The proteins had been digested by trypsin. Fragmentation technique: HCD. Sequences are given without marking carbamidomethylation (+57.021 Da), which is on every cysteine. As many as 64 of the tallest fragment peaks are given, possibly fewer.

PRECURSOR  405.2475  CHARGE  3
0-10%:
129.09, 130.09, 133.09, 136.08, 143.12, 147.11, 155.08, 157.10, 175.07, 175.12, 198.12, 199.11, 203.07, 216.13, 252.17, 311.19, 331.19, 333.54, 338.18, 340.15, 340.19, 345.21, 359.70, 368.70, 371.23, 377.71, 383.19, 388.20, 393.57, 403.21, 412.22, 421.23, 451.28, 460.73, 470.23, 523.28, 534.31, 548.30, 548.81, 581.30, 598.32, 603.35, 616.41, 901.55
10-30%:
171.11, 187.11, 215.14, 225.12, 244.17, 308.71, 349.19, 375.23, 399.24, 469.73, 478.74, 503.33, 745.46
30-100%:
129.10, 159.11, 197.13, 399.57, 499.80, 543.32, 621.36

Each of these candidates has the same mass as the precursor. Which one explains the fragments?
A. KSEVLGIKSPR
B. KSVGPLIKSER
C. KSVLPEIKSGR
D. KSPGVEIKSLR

(D)
Matched b and y ion counts: 4 for A, 5 for B, 4 for C and 14 for D.

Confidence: 99%
Interpreted peaks: y1 at 175.12 | y3 at 375.23 | y4 at 503.33 | y4(2+) at 252.17 | y5 at 616.41 | y5(2+) at 308.71 | y6 at 745.46 | y8 at 901.55 | y8(2+) at 451.28 | y9(2+) at 499.80 | y9(3+) at 333.54 | y10(2+) at 543.32 | b2 at 216.13 | b3(2+) at 157.10 | b6 at 598.32 | y10-H2O(2+) at 534.31 | b2-H2O at 198.12 | b2-NH3 at 199.11 | b6-NH3 at 581.30 | precursor-H2O(3+) at 399.24 | precursor-NH3(3+) at 399.57 | internal PG at 155.08 | internal EIK at 371.23 | internal PGVE at 383.19